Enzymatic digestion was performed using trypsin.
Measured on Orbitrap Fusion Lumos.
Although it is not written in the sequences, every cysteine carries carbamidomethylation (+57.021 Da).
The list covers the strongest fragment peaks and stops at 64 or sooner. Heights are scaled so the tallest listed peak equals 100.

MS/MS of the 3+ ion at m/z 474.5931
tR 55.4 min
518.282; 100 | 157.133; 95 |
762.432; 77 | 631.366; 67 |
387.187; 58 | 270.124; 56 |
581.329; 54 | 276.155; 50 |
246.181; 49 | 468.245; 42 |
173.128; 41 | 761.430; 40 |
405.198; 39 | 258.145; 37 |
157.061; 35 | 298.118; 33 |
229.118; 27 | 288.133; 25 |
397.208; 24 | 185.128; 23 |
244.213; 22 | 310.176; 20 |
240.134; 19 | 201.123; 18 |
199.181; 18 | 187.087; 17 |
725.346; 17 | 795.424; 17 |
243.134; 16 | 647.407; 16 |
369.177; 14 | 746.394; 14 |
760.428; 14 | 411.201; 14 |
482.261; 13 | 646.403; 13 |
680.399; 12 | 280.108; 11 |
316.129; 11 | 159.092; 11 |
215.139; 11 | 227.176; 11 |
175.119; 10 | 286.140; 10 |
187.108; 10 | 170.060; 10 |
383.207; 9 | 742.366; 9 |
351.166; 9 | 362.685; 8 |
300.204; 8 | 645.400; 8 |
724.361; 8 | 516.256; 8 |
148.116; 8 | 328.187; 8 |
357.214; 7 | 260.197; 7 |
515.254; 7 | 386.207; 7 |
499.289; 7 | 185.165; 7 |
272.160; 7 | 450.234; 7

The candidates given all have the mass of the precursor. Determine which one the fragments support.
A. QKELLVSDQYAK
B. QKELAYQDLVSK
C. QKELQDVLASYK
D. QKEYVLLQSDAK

C
Match counts for b and y ions: 2 for A, 2 for B, 9 for C and 2 for D.

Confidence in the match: 99%
Matched peaks: b2-NH3 = 240.134, y2 = 310.176, b6-H2O 2+ = 362.685, b3-NH3 = 369.177, b3 = 386.207, y3 = 397.208, y4-H2O = 450.234, y4 = 468.245, b4-NH3 = 482.261, b4 = 499.289, y5 = 581.329, y6 = 680.399, b6-H2O = 724.361, b6-NH3 = 725.346, b6 = 742.366, y7 = 795.424